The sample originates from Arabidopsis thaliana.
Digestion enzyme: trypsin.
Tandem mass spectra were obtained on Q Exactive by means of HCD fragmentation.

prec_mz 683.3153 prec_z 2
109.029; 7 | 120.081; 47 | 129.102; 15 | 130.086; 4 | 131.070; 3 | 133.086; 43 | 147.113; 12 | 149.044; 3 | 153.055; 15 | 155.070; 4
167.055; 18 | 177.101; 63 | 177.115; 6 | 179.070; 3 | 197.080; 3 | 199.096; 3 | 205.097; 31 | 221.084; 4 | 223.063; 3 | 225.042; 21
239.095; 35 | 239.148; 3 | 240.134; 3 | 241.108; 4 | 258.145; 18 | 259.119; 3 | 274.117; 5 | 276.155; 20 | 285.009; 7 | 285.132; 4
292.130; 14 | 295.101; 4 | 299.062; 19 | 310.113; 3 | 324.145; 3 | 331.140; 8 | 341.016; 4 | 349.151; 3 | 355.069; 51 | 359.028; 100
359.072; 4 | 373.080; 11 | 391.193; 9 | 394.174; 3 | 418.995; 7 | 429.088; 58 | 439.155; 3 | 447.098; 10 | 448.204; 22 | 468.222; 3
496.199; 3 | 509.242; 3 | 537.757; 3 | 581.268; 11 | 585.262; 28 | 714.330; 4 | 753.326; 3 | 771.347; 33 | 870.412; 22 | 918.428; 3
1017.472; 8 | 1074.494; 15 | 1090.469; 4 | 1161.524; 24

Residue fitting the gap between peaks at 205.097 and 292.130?
They sit 87.033 apart, and that matches serine (S) (residue mass 87.032).

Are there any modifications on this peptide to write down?
The answer is no.

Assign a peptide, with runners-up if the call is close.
{"GFSGFVWHGDEK": "near certain"}

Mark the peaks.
[(120.081, "imm. F"), (129.102, "y1-18"), (130.086, "y1-17"), (147.113, "y1"), (177.101, "a2"), (205.097, "b2"), (258.145, "y2-18"), (274.117, "b3-18"), (276.155, "y2"), (292.130, "b3"), (310.113, "HGD internal"), (324.145, "WH internal"), (331.140, "b4-18"), (349.151, "b4"), (439.155, "HGDE internal"), (448.204, "y4"), (509.242, "y8^2"), (537.757, "y9^2"), (581.268, "y10^2"), (585.262, "y5"), (753.326, "y6-18"), (771.347, "y6"), (870.412, "y7"), (918.428, "b8"), (1017.472, "y8"), (1074.494, "y9"), (1090.469, "b10"), (1161.524, "y10")]

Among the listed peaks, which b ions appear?
b2, b3, b4, b8 and b10.

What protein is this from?
DEK domain-containing chromatin-associated protein 3 (DEK3, Q9SUA1), residues 394 to 405; it is shared, with other genes numbering 4.